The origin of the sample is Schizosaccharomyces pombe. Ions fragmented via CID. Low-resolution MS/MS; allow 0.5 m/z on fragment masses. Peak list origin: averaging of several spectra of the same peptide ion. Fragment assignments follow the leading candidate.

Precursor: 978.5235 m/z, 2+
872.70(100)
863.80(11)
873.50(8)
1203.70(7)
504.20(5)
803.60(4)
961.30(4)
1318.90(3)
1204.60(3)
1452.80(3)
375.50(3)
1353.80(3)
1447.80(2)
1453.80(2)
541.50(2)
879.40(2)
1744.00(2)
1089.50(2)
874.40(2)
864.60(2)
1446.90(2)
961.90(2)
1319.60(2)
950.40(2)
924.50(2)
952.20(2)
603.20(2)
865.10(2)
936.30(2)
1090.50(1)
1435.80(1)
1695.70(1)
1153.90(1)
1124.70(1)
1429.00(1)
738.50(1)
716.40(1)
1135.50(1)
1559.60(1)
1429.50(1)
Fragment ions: 375.50 (y3 +LSR), 504.20 (y4 +E), 803.60 (y7 +SLV), 1089.50 (y10 +TNA), 1203.70 (y11 +N), 1318.90 (y12 +D), 1446.90 (y13 +Q), 1744.00 (y16 +PSL), 872.70 (y16++), 1353.80 (b13), 1452.80 (b14 +V), 863.80 (y16-H2O++), 1090.50 (y10 isotope), 1204.60 (y11 isotope), 1447.80 (y13 isotope), 1453.80 (b14 isotope)
Rank 1: LVPSLQDNTNASLVELSR (confidence 99%)
Mods: none; Chemical formula: C83H142N24O30; Calculated monoisotopic mass: 1955.0324 Da; Explained intensity: 77%; Backbone bonds with an ion: 9 of 17; Protein's organism: Schizosaccharomyces pombe